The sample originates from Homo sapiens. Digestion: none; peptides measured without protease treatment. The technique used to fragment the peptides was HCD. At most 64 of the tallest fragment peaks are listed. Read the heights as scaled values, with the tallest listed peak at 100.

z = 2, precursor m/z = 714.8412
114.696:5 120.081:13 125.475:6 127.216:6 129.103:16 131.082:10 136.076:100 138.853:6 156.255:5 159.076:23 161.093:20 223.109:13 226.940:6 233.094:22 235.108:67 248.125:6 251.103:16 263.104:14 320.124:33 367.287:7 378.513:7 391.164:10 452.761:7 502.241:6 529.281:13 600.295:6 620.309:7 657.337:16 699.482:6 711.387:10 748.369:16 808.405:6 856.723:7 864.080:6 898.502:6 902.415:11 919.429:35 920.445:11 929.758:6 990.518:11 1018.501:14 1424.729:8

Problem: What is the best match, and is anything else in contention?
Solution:
- DFGAKTQNGVYSAA, probability 99%

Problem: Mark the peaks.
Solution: Imm-F (120.081); int(SA-CO) (131.082); Imm-Y (136.076); int(SA) (159.076); y2 (161.093); int(YS-CO) (223.109); int(YS-H2O) (233.094); a2 (235.108); y3 (248.125); int(YS) (251.103); b2 (263.104); b3 (320.124); b4 (391.164); b5-NH3 (502.241); b6 (620.309); y13^2+ (657.337); b7 (748.369); b9-NH3 (902.415); b9 (919.429); b10 (1018.501)

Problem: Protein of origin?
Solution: Probable ATP-dependent RNA helicase DDX5 (DDX5, P17844), residues 525 to 538.